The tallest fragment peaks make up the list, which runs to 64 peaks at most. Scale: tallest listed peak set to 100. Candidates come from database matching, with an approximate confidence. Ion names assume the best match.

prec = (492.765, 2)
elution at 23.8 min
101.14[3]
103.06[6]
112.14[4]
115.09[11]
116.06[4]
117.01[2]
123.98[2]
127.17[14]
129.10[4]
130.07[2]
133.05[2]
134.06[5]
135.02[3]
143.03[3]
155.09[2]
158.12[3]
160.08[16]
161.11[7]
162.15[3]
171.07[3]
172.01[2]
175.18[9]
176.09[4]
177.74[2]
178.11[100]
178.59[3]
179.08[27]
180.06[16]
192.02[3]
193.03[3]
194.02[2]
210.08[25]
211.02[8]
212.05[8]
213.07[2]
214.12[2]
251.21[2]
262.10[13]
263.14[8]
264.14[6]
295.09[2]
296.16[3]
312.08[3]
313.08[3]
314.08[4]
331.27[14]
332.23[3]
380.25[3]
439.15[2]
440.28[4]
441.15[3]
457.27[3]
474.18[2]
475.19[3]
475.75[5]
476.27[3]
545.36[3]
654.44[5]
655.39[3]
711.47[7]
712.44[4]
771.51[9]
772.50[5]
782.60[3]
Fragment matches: y1+ at 175.18; y3+ at 331.27; b3+ at 440.28; y5+ at 545.36; b5+ at 654.44; b6+ at 711.47; b6+ isotope at 712.44; y7+ at 771.51; y7+ isotope at 772.50
Possible sequences:
#1 [Carbamidomethyl]-RPEVDGVR (prob. 35%)
#2 anything else (prob. 65%)
Measured neutral mass: 983.515 Da

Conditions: The digestion used trypsin. The fragments were produced by HCD. Low-resolution MS/MS; allow 0.5 m/z on fragment masses.